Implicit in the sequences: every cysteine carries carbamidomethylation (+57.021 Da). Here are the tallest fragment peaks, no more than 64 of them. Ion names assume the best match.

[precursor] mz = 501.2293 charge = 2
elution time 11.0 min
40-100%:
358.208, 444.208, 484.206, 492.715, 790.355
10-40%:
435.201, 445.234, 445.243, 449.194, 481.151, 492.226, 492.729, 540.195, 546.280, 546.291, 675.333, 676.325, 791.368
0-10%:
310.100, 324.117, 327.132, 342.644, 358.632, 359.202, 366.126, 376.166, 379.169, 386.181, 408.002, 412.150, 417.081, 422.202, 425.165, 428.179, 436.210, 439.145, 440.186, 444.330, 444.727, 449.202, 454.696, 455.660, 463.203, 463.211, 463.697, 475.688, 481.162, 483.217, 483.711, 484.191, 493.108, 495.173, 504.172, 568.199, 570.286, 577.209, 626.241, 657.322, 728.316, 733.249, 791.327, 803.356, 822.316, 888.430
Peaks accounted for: y(4) 358.208 | y(5) 445.243 | y(6) 546.291 | y(7) 675.333 | y(8) 790.355 | y(9)²⁺ 444.208 | b(3) 327.132 | y(7)-H2O 657.322 | y(9)-H2O²⁺ 435.201 | b(3)-NH3 310.100 | b(4)-NH3 439.145 | b(5)-NH3 540.195 | b(6)-H2O 626.241 | precursor-H2O²⁺ 492.226 | precursor-NH3²⁺ 492.715 | precursor-H2O²⁺+i 492.729
Best match: NPDETSPGGK
Assignment confidence: 99%
Not ruled out: none found
Molecular formula: C40H64N12O18
Error: -2.1 ppm
Cleavages seen: 6 of 9

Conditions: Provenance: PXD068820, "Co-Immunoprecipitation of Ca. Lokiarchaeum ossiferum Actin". Material from Candidatus Lokiarchaeum ossiferum was analysed. Sample conditions: material: formaldehyde-crosslinked cell lysate; treatment: anti-Lokiactin antibody pull-down; extract: immunoprecipitation, on-bead digest. For digestion, trypsin was used. Instrument | timsTOF HT.